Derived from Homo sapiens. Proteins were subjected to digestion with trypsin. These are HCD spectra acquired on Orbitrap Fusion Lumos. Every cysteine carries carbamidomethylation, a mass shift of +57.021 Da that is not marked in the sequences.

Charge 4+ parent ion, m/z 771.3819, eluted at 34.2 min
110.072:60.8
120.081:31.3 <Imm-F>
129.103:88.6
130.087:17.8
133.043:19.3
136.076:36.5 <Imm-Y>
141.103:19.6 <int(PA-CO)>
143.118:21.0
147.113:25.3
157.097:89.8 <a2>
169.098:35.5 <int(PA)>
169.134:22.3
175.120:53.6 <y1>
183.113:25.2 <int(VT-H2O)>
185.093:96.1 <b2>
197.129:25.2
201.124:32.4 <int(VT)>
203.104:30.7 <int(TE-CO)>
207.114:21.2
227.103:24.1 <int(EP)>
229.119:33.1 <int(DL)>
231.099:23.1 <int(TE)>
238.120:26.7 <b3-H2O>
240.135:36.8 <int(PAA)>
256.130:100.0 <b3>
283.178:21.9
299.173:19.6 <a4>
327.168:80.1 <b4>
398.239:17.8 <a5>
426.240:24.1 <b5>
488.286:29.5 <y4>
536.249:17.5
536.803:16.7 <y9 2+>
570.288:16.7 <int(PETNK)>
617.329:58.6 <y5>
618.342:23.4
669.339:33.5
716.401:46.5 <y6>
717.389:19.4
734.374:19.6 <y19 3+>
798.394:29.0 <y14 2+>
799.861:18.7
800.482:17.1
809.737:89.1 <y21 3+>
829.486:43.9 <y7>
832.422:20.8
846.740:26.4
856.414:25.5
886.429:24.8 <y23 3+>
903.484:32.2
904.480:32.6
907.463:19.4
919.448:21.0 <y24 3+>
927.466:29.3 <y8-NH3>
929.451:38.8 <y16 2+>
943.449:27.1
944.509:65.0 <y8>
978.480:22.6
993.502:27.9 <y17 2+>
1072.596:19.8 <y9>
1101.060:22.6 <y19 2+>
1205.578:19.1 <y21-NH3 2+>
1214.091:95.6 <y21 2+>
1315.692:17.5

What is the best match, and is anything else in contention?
{"SPAAVTEPETNKFDSTGYDKDLVEALER": "confident"}